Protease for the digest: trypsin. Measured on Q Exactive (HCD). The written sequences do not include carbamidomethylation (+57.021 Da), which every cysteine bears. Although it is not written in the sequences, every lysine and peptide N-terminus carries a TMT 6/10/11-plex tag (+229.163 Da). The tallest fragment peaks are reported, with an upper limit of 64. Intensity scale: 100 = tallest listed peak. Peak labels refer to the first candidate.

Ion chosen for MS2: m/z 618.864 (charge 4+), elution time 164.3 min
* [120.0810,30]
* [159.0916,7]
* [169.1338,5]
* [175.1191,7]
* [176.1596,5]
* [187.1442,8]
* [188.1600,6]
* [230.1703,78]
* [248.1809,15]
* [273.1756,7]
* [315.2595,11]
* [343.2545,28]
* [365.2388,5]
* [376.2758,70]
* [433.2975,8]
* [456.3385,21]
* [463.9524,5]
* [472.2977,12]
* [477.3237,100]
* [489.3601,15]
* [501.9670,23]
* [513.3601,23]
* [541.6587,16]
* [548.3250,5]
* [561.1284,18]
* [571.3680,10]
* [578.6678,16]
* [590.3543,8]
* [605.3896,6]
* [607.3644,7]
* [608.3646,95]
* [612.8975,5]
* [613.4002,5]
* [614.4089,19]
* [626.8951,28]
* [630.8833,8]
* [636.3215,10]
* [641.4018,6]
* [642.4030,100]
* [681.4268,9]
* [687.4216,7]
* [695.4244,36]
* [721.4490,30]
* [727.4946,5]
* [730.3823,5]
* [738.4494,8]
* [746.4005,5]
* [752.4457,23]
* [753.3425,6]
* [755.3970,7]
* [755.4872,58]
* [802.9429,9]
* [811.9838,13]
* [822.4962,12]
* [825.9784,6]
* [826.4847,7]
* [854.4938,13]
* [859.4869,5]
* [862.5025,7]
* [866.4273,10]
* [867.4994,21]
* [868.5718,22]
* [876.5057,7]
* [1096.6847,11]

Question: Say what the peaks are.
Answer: {"376.2758": "y1", "477.3237": "y2", "608.3646": "y3", "721.4490": "y4", "822.4962": "y5", "746.4005": "y10^2", "802.9429": "y11^2", "859.4869": "y12^2", "343.2545": "b1", "456.3385": "b2", "513.3601": "b3", "642.4030": "b4", "755.4872": "b5", "868.5718": "b6", "1096.6847": "b8", "626.8951": "b9^2", "695.4244": "b10^2", "463.9524": "b10^3", "752.4457": "b11^2", "501.9670": "b11^3", "825.9784": "b12^2", "876.5057": "b13^2", "590.3543": "y3-18", "867.4994": "b13-18^2", "315.2595": "a1", "614.4089": "a4", "727.4946": "a5", "120.0810": "F immonium", "230.1703": "cleaved tag", "826.4847": "b12^2 iso1"}

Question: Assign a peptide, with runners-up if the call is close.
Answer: LLGELLLDRHNFTIMTK
Chance of being right: 0.99

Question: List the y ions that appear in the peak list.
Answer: y1, y2, y3, y4, y5, y10, y11 and y12.